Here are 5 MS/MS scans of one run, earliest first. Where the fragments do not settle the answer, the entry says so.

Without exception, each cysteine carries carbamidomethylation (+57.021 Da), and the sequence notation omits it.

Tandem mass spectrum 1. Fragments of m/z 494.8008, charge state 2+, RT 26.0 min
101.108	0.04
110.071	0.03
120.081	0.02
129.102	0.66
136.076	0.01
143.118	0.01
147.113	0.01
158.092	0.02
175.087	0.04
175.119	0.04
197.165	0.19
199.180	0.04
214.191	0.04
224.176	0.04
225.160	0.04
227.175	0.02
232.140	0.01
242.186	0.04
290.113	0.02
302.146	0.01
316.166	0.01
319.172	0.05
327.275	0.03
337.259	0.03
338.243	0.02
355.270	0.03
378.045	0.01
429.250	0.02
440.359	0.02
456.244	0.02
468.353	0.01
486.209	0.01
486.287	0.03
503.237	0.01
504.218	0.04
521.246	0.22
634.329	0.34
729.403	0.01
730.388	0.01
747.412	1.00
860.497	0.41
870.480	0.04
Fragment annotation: a1 (101.108) | y1-NH3 (158.092) | y1 (175.119) | IL-CO internal (199.180) | a2 (214.191) | b2-H2O (224.176) | b2-NH3 (225.160) | IL internal (227.175) | y2 (232.140) | b2 (242.186) | W[Oxidation]S internal (290.113) | y3-NH3 (302.146) | IW[Oxidation] internal (316.166) | y3 (319.172) | a3 (327.275) | b3-H2O (337.259) | b3-NH3 (338.243) | b3 (355.270) | LIW[Oxidation] internal (429.250) | a4 (440.359) | b4 (468.353) | precursor-NH3(2+) (486.287) | y4-H2O (503.237) | y4-NH3 (504.218) | y4 (521.246) | y5 (634.329) | y6-H2O (729.403) | y6-NH3 (730.388) | y6 (747.412) | y7 (860.497)
Assignment: KILIW[Oxidation]SGR
Probability correct: 90%
Mass error: +0.5 ppm; Backbone bonds with an ion: 7 of 7; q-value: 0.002; Source protein: Protein FAM162A (FAM162A, Q96A26); Measured neutral mass: 987.587 Da

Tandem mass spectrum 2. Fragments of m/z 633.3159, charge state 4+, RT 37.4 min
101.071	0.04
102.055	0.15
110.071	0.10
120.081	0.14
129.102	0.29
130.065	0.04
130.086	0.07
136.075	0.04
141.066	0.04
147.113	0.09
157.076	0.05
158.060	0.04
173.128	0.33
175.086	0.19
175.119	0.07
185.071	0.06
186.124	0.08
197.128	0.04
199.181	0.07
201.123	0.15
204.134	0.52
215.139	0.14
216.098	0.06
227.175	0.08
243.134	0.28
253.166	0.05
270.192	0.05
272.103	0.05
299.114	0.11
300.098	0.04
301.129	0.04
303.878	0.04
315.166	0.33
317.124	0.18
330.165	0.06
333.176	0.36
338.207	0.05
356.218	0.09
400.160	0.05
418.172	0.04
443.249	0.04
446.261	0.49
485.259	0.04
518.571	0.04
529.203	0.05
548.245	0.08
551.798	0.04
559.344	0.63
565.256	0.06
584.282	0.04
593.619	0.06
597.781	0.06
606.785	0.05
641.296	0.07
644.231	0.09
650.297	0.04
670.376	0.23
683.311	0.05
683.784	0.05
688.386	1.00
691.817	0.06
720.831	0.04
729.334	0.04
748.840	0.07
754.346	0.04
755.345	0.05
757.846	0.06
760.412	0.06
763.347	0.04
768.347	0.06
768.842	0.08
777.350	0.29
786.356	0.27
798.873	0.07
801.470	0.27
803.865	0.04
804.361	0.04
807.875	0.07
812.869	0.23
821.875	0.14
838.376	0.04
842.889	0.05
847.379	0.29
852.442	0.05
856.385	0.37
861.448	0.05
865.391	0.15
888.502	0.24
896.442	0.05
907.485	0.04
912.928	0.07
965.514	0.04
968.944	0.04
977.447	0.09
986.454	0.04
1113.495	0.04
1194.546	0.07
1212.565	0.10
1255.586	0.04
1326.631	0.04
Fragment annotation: Imm-E (102.055) | Imm-H (110.071) | y1-H2O (129.102) | y1-NH3 (130.086) | y1 (147.113) | SL-CO internal (173.128) | a1 (175.086) | y2-H2O (186.124) | LL-CO internal (199.181) | SL internal (201.123) | y2 (204.134) | LE-CO internal (215.139) | NT internal (216.098) | LL internal (227.175) | LE internal (243.134) | b2-H2O (299.114) | b2-NH3 (300.098) | y3-H2O (315.166) | b2 (317.124) | SLE internal (330.165) | y3 (333.176) | LEL-H2O internal (338.207) | LEL internal (356.218) | b3-H2O (400.160) | b3 (418.172) | SLEL internal (443.249) | y4 (446.261) | ELLE internal (485.259) | b4-H2O (529.203) | y5 (559.344) | b10-H2O(2+) (597.781) | b10(2+) (606.785) | b11-H2O(2+) (641.296) | b5-H2O (644.231) | b11(2+) (650.297) | y6-H2O (670.376) | y6 (688.386) | b12-H2O(2+) (691.817) | b13(2+) (729.334) | b14-H2O(2+) (748.840) | b14(2+) (757.846) | b15-H2O(2+) (777.350) | b15(2+) (786.356) | y7 (801.470) | b16-H2O(2+) (812.869) | b16(2+) (821.875) | b17-H2O(2+) (856.385) | b17(2+) (865.391) | y8 (888.502) | b18-H2O(2+) (912.928) | b19-H2O(2+) (977.447) | b19(2+) (986.454) | b9 (1113.495) | b10-H2O (1194.546) | b10 (1212.565)
Assignment: W[Oxidation]NTEDKVSHVSTGGGASLELLEGK
Probability correct: 75%
Alternative assignments: something unlisted (25%)
Measured neutral mass: 2529.234 Da

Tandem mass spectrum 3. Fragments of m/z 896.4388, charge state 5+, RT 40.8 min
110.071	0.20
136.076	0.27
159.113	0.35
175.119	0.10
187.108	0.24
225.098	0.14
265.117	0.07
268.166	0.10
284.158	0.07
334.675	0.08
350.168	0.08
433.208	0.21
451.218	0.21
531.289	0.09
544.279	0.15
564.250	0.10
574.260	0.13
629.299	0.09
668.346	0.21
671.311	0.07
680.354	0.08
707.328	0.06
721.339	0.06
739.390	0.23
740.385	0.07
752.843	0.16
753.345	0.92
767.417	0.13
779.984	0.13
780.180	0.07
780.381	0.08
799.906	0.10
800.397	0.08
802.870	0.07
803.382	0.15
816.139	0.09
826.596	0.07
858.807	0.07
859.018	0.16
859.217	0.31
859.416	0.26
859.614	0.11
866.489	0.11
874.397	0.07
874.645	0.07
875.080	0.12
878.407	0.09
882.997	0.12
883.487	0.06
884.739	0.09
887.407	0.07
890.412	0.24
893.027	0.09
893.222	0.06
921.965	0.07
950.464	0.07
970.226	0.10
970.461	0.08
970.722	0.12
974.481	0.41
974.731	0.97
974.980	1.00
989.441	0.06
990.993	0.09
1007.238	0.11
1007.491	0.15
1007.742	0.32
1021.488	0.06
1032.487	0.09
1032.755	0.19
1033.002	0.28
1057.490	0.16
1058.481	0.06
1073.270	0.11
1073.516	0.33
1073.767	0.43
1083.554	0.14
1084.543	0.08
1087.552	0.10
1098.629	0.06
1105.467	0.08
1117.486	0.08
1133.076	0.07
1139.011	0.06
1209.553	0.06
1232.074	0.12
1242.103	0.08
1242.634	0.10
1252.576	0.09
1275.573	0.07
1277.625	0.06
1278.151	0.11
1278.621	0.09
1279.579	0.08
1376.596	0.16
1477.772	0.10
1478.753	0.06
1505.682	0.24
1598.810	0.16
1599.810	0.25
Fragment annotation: Imm-H (110.071) | Imm-Y (136.076) | a2 (159.113) | y1 (175.119) | b2 (187.108) | y5(2+) (334.675) | b3 (350.168) | b4-H2O (433.208) | b4 (451.218) | y4 (531.289) | b5-H2O (564.250) | y5 (668.346) | y13(2+) (739.390) | y6 (767.417) | y7 (866.489) | y16(2+) (921.965) | y19(2+) (1083.554) | y20(2+) (1133.076) | y22(2+) (1242.103) | y23(2+) (1277.625) | y13 (1477.772)
Assignment: SVYTMPLANHRDDEHGVASMVSVHVEHPQEASVVVHQVER isolated at M+2
Probability correct: 90%
Backbone bonds with an ion: 14 of 39; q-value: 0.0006; Source protein: Latent-transforming growth factor beta-binding protein 4 (LTBP4, Q8N2S1); Measured neutral mass: 4477.158 Da (M+2 peak)

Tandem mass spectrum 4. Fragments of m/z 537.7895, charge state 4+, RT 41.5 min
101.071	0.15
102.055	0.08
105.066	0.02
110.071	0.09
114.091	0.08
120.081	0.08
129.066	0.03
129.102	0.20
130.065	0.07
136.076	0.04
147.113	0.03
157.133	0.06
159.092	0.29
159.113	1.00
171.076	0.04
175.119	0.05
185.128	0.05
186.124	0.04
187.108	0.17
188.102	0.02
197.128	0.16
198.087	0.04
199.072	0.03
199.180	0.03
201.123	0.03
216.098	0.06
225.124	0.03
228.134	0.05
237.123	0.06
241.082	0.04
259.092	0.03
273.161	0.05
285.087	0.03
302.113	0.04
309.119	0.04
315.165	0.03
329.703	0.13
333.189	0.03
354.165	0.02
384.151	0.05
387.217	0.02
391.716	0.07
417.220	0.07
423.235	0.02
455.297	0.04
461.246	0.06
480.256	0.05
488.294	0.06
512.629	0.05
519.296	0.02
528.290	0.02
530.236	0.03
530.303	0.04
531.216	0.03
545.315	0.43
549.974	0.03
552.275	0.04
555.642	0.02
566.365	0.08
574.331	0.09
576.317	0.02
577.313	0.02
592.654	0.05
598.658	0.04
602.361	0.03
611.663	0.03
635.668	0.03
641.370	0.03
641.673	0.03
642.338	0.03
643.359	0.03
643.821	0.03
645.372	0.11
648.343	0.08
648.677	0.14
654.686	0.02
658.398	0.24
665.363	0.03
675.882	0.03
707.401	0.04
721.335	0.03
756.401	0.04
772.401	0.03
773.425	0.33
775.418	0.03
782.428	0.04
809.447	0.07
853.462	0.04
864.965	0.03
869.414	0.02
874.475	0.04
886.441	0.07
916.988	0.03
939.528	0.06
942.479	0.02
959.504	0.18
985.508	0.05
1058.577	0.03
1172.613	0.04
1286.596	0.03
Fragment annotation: Imm-Q (101.071) | Imm-F (120.081) | y1-H2O (129.102) | y1 (147.113) | Imm-W (159.092) | a2 (159.113) | b2 (187.108) | QS-CO internal (188.102) | QS-H2O internal (198.087) | QS internal (216.098) | VQ internal (228.134) | y5(2+) (273.161) | WD internal (302.113) | b3 (315.165) | y6(2+) (329.703) | y7(2+) (387.217) | KLNV internal (455.297) | y8(2+) (480.256) | y4 (488.294) | y5-NH3 (528.290) | y5 (545.315) | y16(3+) (611.663) | y6-NH3 (641.370) | y11(2+) (643.359) | y6 (658.398) | y12(2+) (707.401) | y7-NH3 (756.401) | y7 (773.425) | y14(2+) (809.447) | y15-NH3(2+) (864.965) | y16(2+) (916.988) | y8-NH3 (942.479) | y8 (959.504) | y9 (1058.577) | y10 (1172.613)
Assignment: SVQSQGFKLNVWDIGGQRK isolated at M+1
Probability correct: 99%
Backbone bonds with an ion: 13 of 18; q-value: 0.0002; Source protein: ADP-ribosylation factor-like protein 3 (ARL3, P36405); Measured neutral mass: 2147.129 Da (M+1 peak)

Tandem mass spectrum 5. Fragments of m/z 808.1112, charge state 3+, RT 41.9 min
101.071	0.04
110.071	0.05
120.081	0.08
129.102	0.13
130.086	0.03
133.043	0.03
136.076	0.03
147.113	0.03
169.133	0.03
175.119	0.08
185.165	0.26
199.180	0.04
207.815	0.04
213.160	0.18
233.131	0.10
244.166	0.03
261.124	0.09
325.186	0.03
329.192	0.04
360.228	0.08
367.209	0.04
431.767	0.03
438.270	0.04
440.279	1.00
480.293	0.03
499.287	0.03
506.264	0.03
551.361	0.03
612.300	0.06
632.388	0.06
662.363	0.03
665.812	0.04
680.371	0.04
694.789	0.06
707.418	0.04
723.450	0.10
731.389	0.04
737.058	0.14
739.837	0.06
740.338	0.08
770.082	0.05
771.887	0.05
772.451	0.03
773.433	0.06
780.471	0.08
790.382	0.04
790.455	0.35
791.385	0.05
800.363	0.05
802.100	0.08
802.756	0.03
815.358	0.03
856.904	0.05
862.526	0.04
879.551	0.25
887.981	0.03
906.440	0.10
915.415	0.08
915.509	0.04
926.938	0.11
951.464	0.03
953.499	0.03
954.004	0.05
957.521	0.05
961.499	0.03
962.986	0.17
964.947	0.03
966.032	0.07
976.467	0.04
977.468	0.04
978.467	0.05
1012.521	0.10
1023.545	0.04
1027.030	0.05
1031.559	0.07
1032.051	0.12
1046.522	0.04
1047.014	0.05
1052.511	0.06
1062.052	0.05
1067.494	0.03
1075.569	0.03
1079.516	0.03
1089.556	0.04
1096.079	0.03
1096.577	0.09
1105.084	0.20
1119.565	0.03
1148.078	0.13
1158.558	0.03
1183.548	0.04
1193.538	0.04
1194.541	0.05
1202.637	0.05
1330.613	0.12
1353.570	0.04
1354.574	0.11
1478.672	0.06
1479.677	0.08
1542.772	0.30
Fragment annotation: Imm-H (110.071) | Imm-F (120.081) | y1 (175.119) | a2 (185.165) | b2 (213.160) | y3 (329.192) | b3 (360.228) | y8-NH3(2+) (431.767) | y8(2+) (440.279) | y11(2+) (632.388) | y19(3+) (737.058) | y20(3+) (770.082) | b13(2+) (771.887) | b7-NH3 (790.382) | b7-NH3 M+1 (791.385) | precursor-NH3(3+) (802.100) | y8-NH3 (862.526) | y8 (879.551) | y16(2+) (915.509) | y17-NH3(2+) (957.521) | y17(2+) (966.032) | y18(2+) (1031.559) | y18(2+) M+1 (1032.051) | y19-H2O(2+) (1096.079) | y19-NH3(2+) (1096.577) | y19(2+) (1105.084) | b10 (1158.558) | b13 (1542.772)
Assignment: IVFMTTNHVDRLDPALIRPGR isolated at M+1
Probability correct: 90%
Backbone bonds with an ion: 9 of 20; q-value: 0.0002; Source protein: Mitochondrial chaperone BCS1 (BCS1L, Q9Y276); Measured neutral mass: 2421.312 Da (M+1 peak)

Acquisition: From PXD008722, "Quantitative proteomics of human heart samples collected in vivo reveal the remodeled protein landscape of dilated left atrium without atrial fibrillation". The sample was taken from Homo sapiens. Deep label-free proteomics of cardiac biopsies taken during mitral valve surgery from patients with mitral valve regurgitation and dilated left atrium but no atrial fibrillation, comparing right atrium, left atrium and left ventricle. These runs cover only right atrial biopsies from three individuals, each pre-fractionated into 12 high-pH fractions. Tissue homogenized, TCA precipitated, reduced/alkylated, Lys-C/trypsin in-solution digest, C18 SepPak desalting, high-pH reversed-phase prefractionation into 12 fractions; nano-LC C18 1 h gradient, Q Exactive HF, positive ESI, data-dependent Top12 HCD. Enzyme: trypsin. How were the ions fragmented? By HCD.